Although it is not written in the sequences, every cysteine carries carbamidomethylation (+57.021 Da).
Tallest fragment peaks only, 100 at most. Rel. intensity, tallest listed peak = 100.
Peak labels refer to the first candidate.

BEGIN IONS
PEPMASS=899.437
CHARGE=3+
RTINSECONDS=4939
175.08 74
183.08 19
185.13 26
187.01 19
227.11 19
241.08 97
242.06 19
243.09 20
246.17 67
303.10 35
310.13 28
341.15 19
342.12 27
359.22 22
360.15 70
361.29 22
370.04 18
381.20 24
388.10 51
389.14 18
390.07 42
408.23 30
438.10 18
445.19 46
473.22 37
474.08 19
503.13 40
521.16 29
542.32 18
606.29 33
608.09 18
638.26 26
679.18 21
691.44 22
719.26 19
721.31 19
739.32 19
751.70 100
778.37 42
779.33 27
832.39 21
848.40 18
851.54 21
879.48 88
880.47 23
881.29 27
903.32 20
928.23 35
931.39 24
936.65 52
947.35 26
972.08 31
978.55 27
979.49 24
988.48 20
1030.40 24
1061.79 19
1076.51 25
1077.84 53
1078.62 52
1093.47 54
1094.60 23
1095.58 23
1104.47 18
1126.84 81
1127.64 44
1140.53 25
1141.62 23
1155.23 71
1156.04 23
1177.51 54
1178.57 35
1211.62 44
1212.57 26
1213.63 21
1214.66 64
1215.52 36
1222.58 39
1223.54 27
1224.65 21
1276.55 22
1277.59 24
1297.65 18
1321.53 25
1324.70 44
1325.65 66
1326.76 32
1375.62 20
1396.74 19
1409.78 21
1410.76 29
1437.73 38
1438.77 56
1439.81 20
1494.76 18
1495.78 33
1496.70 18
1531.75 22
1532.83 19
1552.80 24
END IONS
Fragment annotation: 751.70 [y21 3+], 241.08 [b2], 879.48 [y8], 1126.84 [y21 2+], 1155.23 [y22 2+], 360.15 [a3], 246.17 [y2], 1093.47 [y10], 1077.84 [y20 2+], 936.65 [y17 2+], 388.10 [b3], 445.19 [b4], 778.37 [y7], 1222.58 [y11], 972.08 [y18 2+], 779.33 [y7 13C], 1223.54 [y11 13C], 978.55 [y9], 1076.51 [y10-NH3], 1321.53 [y12], 1277.59 [y24 2+], 880.47 [y8 13C], 1094.60 [y10 13C], 359.22 [y3], 691.44 [y6], 1531.75 [y14], 1375.62 [b13], 1532.83 [y14 13C], 719.26 [y20 3+], 542.32 [b5], 389.14 [b3 13C], 1104.47 [b21 2+], 370.04 [b3-H2O]
Sequence: [Formyl]-DPFGPPDAPDKPIVEDVTSNSMLVK (85%); or other (15%)
PTMs: formylation on the N-terminus
Chemical formula: C119H186N28O41S
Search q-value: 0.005
Taxon: Homo sapiens
Residues the ladder does not order: P6-D7, P9-K11, P12-I13, N20-S21, V24-K25

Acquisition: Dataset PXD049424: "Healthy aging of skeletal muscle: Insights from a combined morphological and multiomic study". The sample was taken from Homo sapiens. The sample: material: skeletal muscle biopsy; clinical group: healthy (no neuromuscular disorder); extract: whole tissue protein lysate, tryptic digest. The protease here was trypsin. How were the spectra acquired? On Orbitrap Fusion Lumos, using HCD. Fragment m/z values are accurate only to about 0.5.